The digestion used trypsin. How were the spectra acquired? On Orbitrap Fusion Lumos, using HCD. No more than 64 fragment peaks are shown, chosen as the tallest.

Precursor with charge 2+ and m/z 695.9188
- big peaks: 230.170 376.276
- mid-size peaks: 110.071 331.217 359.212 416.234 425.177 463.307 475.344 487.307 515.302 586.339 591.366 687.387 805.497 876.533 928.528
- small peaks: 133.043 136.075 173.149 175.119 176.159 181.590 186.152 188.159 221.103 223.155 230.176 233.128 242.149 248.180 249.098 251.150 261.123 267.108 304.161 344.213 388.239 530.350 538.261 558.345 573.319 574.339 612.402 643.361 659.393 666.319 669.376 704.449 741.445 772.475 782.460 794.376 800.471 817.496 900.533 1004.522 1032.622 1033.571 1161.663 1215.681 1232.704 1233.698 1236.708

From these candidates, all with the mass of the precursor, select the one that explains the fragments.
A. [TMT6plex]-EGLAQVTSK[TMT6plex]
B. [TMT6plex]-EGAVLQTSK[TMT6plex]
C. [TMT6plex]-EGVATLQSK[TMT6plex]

(C)
b and y ions matched to peaks: 6 for A, 8 for B and 14 for C.

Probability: 99%
Interpreted peaks:
| m/z | ion |
|---|---|
| 230.170 | intact tag |
| 242.149 | int. LQ |
| 331.217 | a1 |
| 344.213 | y4-NH3 2+ |
| 359.212 | b1 |
| 376.276 | y1 |
| 388.239 | a2 |
| 416.234 | b2 |
| 463.307 | y2 |
| 487.307 | a3 |
| 515.302 | b3 |
| 558.345 | a4 |
| 574.339 | y3-NH3 |
| 586.339 | b4 |
| 591.366 | y3 |
| 659.393 | a5 |
| 669.376 | b5-H2O |
| 687.387 | b5 |
| 704.449 | y4 |
| 772.475 | a6 |
| 782.460 | b6-H2O |
| 800.471 | b6 |
| 805.497 | y5 |
| 876.533 | y6 |
| 900.533 | a7 |
| 928.528 | b7 |
| 1032.622 | y8 |